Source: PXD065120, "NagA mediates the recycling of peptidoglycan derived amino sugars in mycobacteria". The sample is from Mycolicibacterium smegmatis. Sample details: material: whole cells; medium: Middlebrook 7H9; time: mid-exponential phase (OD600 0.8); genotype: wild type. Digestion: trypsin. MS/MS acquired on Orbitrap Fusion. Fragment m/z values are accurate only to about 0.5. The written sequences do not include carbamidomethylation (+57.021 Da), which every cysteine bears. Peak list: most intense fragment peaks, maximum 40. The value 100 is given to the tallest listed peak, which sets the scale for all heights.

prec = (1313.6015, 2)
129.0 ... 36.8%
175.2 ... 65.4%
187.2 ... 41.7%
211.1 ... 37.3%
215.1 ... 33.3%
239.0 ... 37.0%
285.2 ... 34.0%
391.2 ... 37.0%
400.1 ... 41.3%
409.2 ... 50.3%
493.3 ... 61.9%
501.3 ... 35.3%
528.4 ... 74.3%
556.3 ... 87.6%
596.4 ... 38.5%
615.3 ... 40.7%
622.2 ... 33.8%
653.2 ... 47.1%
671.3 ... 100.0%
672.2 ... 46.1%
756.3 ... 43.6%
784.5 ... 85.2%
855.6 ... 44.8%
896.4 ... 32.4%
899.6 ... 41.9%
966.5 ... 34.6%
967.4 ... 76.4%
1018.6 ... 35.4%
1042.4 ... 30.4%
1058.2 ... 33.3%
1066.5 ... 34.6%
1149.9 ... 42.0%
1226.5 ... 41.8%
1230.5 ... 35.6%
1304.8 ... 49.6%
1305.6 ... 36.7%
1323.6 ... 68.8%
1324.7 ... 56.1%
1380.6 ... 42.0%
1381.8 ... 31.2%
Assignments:
175.2  y1 +R
493.3  y4 +NFG
622.2  y5 +E
966.5  y9
1226.5  y11 +PY
1323.6  y12 +P
1380.6  y13 +G
409.2  b4
556.3  b5 +F
671.3  b6 +D
784.5  b7 +L
855.6  b8 +A
391.2  b4-H2O
1304.8  parent-H2O 2+
672.2  b6 isotope
1324.7  y12 isotope
1381.8  y13 isotope
Call: GITHFDLANNYGPPYGSAEENFGR 99%
Elemental formula: C117H164N32O38
Monoisotopic mass: 2625.1884 Da
Error: +0.0 ppm
Bond coverage: 12 of 23
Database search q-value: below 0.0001